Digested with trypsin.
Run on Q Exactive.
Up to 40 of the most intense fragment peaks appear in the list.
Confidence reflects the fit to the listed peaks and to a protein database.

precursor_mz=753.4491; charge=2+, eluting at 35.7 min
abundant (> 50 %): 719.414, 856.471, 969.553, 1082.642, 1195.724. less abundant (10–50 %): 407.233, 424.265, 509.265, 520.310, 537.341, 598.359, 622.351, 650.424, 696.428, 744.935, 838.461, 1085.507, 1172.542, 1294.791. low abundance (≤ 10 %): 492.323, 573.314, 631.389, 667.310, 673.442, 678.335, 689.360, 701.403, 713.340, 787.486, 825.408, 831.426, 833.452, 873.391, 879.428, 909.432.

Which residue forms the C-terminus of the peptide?
K, lysine.

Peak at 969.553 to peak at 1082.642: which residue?
The residue matching the gap of 113.089 is leucine or isoleucine (L/I), residue mass 113.084.

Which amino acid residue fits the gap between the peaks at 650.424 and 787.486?
Observed 137.062, residue mass 137.059, matched to histidine (H).

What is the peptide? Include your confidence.
NPVLLLHPLGGFTK, 0.99

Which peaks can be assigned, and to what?
407.233 b4-NH3
520.310 b5-NH3
537.341 b5
598.359 y11(2+)
622.351 y6
650.424 b6
673.442 internal PVLLLH
696.428 y13(2+)
701.403 y7-H2O
719.414 y7
744.935 p-NH3(2+)
787.486 b7
838.461 y8-H2O
856.471 y8
969.553 y9
1082.642 y10
1195.724 y11
1294.791 y12

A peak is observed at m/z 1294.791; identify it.
You are looking at y12 at m/z 1294.791, which corresponds to the last 12 residues (VLLLHPLGGFTK), charge 1+.

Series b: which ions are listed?
b5, b6 and b7.

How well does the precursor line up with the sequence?
The m/z calculates to 753.4456, so the error is +4.7 ppm.

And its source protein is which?
ATP sulfurylase 2 (APS2, Q43870), residues 288 to 301 (other genes whose proteins hold it: 1).